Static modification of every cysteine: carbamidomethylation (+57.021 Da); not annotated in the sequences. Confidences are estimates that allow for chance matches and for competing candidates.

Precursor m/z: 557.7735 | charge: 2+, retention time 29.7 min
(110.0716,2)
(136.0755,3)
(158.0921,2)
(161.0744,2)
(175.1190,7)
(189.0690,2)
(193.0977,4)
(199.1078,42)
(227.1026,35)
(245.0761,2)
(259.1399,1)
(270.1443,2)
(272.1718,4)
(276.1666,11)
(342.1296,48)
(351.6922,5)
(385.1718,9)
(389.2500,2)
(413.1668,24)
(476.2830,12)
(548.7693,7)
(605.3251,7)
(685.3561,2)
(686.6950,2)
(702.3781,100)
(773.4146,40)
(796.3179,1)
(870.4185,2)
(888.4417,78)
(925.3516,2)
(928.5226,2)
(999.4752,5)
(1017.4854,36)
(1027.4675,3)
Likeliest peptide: PEDAPESITR
Conf.: 0.99
Chemical formula: C46H75N13O19 | Theoretical neutral mass: 1113.5302 Da | Intensity explained: 94% | Observed mass: 1113.532 Da
Peak identities: 175.1190 [y1] | 276.1666 [y2] | 389.2500 [y3] | 476.2830 [y4] | 605.3251 [y5] | 702.3781 [y6] | 351.6922 [y6 2+] | 773.4146 [y7] | 888.4417 [y8] | 1017.4854 [y9] | 227.1026 [b2] | 342.1296 [b3] | 413.1668 [b4] | 158.0921 [y1-NH3] | 259.1399 [y2-NH3] | 685.3561 [y6-NH3] | 999.4752 [y9-H2O] | 199.1078 [a2] | 385.1718 [a4] | 548.7693 [prec-H2O 2+] | 245.0761 [internal-ED]

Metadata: The sample was taken from Homo sapiens. Precursors were fragmented using HCD.